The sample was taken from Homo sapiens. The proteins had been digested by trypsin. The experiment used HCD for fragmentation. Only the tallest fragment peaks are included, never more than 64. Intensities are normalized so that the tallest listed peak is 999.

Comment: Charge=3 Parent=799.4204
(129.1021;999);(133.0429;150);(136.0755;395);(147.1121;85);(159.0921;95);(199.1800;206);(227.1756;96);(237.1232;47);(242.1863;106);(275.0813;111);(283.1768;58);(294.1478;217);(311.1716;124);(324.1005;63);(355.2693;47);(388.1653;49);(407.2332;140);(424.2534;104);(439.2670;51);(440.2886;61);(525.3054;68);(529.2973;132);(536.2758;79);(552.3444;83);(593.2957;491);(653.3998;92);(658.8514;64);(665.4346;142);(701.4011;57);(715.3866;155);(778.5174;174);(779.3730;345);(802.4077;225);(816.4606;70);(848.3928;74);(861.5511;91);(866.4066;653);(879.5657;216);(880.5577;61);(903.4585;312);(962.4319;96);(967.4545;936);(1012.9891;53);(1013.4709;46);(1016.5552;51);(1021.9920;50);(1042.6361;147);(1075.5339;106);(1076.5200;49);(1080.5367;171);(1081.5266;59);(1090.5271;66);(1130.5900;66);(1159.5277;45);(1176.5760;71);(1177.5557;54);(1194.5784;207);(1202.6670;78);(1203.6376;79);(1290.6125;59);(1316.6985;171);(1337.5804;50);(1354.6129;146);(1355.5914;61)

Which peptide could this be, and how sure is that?
LLKPGGVLTYC(+57.02)NLTSWGELM(+15.99)K
Confidence in the match: 99%

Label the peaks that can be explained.
ion	m/z
y1-H2O	129.1021
y8	967.4545
y7	866.4066
y5	593.2957
immonium Y	136.0755
y6	779.3730
y8-CH4SO	903.4585
y7-CH4SO	802.4077
y2	294.1478
b9	879.5657
y10	1194.5784
a2	199.1800
b8	778.5174
y9	1080.5367
b12	1316.6985
b13++	715.3866
immonium C(cam)	133.0429
b10	1042.6361
y11	1354.6129
b7	665.4346
y3	407.2332
y5-CH4SO	529.2973
int(PGGV)	311.1716
int(C(+57.02)N)	275.0813
int(LK)	242.1863
int(PGGVL)	424.2534
b2	227.1756
immonium W	159.0921
b9-H2O	861.5511
y1	147.1121
y4	536.2758
b11	1202.6670
y7-H2O	848.3928
y10-H2O	1176.5760
int(PGGVLT)	525.3054
y10-CH4SO	1130.5900
b12++	658.8514
int(YC(+57.02))	324.1005
b9++	440.2886
y11-CH4SO	1290.6125
int(KPG)	283.1768
y10-NH3	1177.5557
y18-NH3++	1012.9891
y11-NH3	1337.5804
int(C(+57.02)NL)	388.1653
y19-H2O++	1076.5200
b3	355.2693

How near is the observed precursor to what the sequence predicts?
The computed m/z is 799.4166; the error is therefore +4.8 ppm.

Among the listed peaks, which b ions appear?
b2, b3, b7, b8, b9, b10, b11, b12 and b13.